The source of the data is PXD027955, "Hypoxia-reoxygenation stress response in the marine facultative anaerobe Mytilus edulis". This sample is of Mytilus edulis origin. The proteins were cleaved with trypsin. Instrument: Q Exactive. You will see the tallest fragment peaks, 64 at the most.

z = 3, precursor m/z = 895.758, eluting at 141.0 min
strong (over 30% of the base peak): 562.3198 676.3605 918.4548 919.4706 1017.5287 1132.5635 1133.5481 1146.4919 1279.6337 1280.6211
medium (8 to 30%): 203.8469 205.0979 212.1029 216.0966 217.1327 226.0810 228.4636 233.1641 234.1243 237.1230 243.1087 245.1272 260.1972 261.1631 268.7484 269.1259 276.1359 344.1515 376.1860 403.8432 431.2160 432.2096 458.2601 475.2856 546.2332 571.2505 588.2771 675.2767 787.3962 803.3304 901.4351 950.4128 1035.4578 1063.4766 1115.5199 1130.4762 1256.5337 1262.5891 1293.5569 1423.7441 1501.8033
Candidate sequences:
1) GTANPFWDEQFLFDVNQNSSQLK (confidence 0.99)
Modifications: none; Elemental formula: C121H173N31O39; Calculated monoisotopic mass: 2684.2507 Da; Intensity explained: 66%
Peak identities: b3-H2O (212.1029) | int SQ (216.0966) | int PF-CO (217.1327) | int NQ (243.1087) | int PF (245.1272) | y2 (260.1972) | int QF (276.1359) | b4 (344.1515) | int LFD (376.1860) | y4-NH3 (458.2601) | y4 (475.2856) | int PFWD (546.2332) | y5 (562.3198) | b6-NH3 (571.2505) | b6 (588.2771) | int PFWDE (675.2767) | y6 (676.3605) | y7-NH3 (787.3962) | int PFWDEQ (803.3304) | y8-NH3 (901.4351) | y8 (918.4548) | y9 (1017.5287) | y10-NH3 (1115.5199) | y10 (1132.5635) | b10 (1146.4919) | y11-NH3 (1262.5891) | y11 (1279.6337) | b11 (1293.5569)